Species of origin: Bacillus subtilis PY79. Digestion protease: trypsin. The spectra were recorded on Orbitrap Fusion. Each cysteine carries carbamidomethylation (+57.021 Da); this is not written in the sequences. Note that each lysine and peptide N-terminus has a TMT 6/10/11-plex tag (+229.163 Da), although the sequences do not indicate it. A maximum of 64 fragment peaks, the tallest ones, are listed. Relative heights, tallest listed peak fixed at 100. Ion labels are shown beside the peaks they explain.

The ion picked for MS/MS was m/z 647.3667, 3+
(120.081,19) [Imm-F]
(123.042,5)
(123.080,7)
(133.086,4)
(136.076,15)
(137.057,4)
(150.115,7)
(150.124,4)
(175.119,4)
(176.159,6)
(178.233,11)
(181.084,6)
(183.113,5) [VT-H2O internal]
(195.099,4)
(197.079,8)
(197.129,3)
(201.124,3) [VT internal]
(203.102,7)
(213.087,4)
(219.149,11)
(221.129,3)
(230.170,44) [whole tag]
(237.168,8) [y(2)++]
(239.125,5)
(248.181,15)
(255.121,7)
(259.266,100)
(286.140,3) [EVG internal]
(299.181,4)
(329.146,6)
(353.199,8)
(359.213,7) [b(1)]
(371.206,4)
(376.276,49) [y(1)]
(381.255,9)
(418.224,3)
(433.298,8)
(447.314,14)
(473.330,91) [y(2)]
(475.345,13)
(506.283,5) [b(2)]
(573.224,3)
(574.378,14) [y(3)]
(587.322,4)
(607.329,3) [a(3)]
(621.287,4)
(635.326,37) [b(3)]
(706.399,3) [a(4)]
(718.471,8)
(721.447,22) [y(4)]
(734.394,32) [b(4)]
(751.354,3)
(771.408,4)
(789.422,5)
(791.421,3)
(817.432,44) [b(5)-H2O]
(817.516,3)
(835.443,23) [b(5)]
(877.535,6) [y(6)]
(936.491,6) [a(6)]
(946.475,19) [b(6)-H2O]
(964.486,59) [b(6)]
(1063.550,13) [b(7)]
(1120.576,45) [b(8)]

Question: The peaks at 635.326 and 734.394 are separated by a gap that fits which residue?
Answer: The step is 99.068; valine (V) has residue mass 99.068 and matches it.

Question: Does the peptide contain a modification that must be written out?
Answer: Negative.

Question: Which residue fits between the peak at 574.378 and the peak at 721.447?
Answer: gap=147.069; residue=phenylalanine (F); residue mass=147.068

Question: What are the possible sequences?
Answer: EFEVTEVGVFTPK
Confidence: 0.99
Also possible: none

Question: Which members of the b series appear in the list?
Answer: b1, b2, b3, b4, b5, b6, b7 and b8.

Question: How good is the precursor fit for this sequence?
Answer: A theoretical m/z of 647.3642 puts the error at +3.8 ppm.

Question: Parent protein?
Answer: Elongation factor 4 (lepA, P37949), residues 241 to 253.